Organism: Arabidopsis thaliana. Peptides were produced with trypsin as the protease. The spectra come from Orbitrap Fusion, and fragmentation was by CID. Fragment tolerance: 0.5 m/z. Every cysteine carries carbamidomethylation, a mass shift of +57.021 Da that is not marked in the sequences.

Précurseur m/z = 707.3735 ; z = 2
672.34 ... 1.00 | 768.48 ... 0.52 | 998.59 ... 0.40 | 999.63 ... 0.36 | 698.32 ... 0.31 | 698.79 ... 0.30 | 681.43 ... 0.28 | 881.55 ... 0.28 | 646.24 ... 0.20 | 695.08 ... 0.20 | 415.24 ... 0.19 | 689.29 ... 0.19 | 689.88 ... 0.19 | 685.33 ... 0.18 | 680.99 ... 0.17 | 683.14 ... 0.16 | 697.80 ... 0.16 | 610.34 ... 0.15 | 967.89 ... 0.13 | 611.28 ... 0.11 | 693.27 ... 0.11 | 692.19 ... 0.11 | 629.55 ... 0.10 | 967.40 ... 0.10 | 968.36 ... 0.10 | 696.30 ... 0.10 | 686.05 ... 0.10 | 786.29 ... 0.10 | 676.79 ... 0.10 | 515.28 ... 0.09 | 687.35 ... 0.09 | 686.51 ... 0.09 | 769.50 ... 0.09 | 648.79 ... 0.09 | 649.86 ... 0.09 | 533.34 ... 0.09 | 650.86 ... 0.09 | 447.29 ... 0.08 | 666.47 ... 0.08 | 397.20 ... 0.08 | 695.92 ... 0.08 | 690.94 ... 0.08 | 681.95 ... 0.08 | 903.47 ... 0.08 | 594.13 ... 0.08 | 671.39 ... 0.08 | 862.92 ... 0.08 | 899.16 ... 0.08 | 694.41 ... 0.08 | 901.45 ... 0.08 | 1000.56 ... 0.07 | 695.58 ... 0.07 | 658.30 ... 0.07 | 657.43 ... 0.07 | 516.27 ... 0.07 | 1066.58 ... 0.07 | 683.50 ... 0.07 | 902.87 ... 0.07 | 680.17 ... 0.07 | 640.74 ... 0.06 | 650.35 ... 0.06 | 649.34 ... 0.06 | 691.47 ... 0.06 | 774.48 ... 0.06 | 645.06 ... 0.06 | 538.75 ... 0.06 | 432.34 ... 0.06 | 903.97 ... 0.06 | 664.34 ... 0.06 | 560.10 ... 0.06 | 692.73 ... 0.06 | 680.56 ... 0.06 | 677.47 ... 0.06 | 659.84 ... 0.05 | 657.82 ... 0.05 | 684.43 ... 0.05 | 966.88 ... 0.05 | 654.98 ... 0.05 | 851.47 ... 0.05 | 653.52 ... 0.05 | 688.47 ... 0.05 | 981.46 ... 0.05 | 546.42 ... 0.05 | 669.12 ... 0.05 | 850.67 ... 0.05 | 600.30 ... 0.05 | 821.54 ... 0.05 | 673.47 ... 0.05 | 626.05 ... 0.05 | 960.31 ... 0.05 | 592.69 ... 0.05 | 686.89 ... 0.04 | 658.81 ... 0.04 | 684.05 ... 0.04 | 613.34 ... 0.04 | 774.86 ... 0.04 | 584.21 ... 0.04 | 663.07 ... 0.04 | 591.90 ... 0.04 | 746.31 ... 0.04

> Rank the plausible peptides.
SFNALLSAYVNSK - almost certain, 99%

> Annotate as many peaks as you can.
y4 (447.29); b5-H2O (515.28); b5 (533.34); y5 (610.34); b6 (646.24); y6 (681.43); parent-H2O++ (698.32); y7 (768.48); y7 M+1 (769.50); y8 (881.55); b9 (967.40); b10 (1066.58)

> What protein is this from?
Pentatricopeptide repeat-containing protein At3g13150 (At3g13150, Q9LK58), residues 159 to 171; number of other genes with the same peptide: 3.